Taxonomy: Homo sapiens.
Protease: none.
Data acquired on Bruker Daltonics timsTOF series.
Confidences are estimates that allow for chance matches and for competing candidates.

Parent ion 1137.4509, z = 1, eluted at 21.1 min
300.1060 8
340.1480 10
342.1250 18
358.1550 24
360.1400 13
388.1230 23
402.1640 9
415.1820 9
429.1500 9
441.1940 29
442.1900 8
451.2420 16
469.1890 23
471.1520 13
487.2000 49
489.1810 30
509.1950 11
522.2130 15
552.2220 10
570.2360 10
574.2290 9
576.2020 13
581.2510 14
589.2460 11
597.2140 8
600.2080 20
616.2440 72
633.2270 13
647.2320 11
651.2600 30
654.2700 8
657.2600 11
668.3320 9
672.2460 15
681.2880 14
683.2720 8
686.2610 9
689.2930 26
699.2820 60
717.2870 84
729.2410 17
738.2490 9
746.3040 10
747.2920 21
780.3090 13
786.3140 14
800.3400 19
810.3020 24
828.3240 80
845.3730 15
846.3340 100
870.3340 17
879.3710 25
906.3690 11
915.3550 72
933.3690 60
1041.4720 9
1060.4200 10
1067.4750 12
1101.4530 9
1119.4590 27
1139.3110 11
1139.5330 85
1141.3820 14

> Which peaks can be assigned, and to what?
y4+	522.21
y5+	651.26
y6+	780.31
y7+	879.37
b3+	358.16
b4+	487.20
b5+	616.24
b6+	717.29
b7+	846.33
b8+	933.37
b4-H2O+	469.19
b6-H2O+	699.28
b7-H2O+	828.32
b8-H2O+	915.36
a6+	689.29
p-H2O+	1119.46
EET-H2O internal	342.13
EET internal	360.14
EETE internal	489.18

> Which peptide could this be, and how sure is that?
* EEVEETESW (confident)

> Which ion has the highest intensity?
mz=846.3340; ion=b7+; description=the first 7 residues (EEVEETE), charge 1+